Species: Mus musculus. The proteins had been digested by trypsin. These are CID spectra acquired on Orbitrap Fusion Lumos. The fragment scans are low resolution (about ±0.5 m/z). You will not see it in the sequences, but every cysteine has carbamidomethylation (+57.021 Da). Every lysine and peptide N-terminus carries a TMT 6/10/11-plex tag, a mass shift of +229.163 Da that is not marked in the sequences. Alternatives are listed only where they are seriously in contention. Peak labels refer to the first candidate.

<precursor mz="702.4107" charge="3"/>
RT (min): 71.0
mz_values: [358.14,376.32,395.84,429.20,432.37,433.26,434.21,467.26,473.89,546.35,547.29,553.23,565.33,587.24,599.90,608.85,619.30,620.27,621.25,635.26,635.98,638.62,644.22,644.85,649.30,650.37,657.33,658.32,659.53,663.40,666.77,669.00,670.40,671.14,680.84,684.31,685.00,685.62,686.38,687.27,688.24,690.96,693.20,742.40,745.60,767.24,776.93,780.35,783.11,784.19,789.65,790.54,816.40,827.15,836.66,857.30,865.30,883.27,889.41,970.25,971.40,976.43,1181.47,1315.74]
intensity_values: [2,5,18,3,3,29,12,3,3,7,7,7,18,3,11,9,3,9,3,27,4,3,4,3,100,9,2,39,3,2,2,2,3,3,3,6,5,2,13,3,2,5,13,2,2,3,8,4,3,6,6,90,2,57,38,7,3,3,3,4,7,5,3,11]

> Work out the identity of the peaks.
376.32: y1, 433.26: y2, 546.35: y3, 790.54: y5, 395.84: y5^2+, 635.26: y10^2+, 776.93: y13^2+, 553.23: b3, 467.26: b7^2+, 565.33: b9^2+, 608.85: b10^2+, 1315.74: b11, 658.32: b11^2+, 599.90: b10-H2O^2+, 649.30: b11-H2O^2+, 434.21: y2 13C

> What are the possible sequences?
SHVPGEPPVSVPFLGK, near certain